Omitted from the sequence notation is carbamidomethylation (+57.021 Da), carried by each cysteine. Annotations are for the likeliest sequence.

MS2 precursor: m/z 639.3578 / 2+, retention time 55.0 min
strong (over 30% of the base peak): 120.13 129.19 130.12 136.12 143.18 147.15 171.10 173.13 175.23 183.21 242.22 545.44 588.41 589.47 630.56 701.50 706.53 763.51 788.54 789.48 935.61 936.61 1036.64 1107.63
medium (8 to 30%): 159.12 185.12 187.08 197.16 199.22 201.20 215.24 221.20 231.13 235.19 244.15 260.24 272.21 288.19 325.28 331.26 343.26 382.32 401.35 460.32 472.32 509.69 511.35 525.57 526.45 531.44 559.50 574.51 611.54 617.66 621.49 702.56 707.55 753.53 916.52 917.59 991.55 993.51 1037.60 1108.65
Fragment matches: {"y1": 147.15, "y2": 260.24, "y3": 331.26, "y4": 460.32, "y5": 531.44, "y6": 588.41, "y7": 701.50, "y8": 788.54, "y9": 935.61, "y10": 1036.64, "y11": 1107.63, "b2": 171.10, "b3": 242.22, "b4": 343.26, "y1-H2O": 129.19, "b4-H2O": 325.28, "b5-H2O": 472.32, "a2": 143.18, "parent-H2O++": 630.56, "immonium F": 120.13, "y6 isotope": 589.47, "y7 isotope": 702.56, "y8 isotope": 789.48, "y9 isotope": 936.61, "y10 isotope": 1037.60, "y11 isotope": 1108.65}
Interpretation: GLATFSLGAEALK, near certain
Formula: C58H96N14O18; Theoretical neutral mass: 1276.7027 Da; Bonds covered: 11 of 12; Source protein: Cytochrome b5 heme-binding domain-containing protein (A0A913Y338); Protein positions: 140-152; Species: Exaiptasia diaphana; Order taken from the database: G1-L2

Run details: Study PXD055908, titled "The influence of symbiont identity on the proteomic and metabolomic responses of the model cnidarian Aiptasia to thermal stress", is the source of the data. Sample from Exaiptasia diaphana. Sample conditions: material: host tissue fraction (symbionts removed). The proteins had been digested by trypsin. The peptide ions were fragmented by HCD; the mass spectrometer was Orbitrap Fusion Lumos. Low-resolution MS/MS; allow 0.5 m/z on fragment masses.